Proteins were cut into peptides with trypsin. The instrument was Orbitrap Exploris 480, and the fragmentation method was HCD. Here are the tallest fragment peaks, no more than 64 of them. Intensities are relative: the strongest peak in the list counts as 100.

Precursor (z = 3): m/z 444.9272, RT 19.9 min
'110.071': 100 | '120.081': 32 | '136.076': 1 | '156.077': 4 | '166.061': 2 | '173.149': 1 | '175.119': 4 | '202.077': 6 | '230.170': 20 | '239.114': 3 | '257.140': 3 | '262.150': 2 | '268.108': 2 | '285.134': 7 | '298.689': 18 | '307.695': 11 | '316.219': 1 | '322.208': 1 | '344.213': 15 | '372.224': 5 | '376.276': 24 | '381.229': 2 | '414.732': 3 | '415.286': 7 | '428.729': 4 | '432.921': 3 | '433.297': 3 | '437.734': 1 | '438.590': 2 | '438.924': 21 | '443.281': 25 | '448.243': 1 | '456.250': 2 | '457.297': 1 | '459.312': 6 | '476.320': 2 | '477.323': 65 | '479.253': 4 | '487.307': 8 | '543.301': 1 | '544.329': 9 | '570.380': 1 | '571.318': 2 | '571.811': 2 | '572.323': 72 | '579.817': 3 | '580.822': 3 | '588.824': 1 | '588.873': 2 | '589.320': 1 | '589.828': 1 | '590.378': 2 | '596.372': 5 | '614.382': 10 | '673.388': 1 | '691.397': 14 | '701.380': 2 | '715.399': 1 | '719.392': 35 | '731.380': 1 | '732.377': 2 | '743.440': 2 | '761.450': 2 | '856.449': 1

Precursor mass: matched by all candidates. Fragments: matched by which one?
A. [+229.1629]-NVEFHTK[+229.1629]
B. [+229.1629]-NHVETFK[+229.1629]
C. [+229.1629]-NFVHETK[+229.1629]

A
Matched b and y ion counts: 13 for A, 3 for B and 8 for C.

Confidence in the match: almost certain
Assigned peaks: 376.276 -> y1; 477.323 -> y2; 614.382 -> y3; 307.695 -> y3++; 761.450 -> y4; 381.229 -> y4++; 344.213 -> b1; 443.281 -> b2; 572.323 -> b3; 719.392 -> b4; 856.449 -> b5; 428.729 -> b5++; 479.253 -> b6++; 459.312 -> y2-H2O; 596.372 -> y3-H2O; 298.689 -> y3-H2O++; 743.440 -> y4-H2O; 372.224 -> y4-H2O++; 701.380 -> b4-H2O; 316.219 -> a1; 415.286 -> a2; 544.329 -> a3; 691.397 -> a4; 438.924 -> precursor-H2O+++; 239.114 -> HT internal; 257.140 -> FH-CO internal; 285.134 -> FH internal; 110.071 -> Imm-H; 120.081 -> Imm-F; 230.170 -> tag ion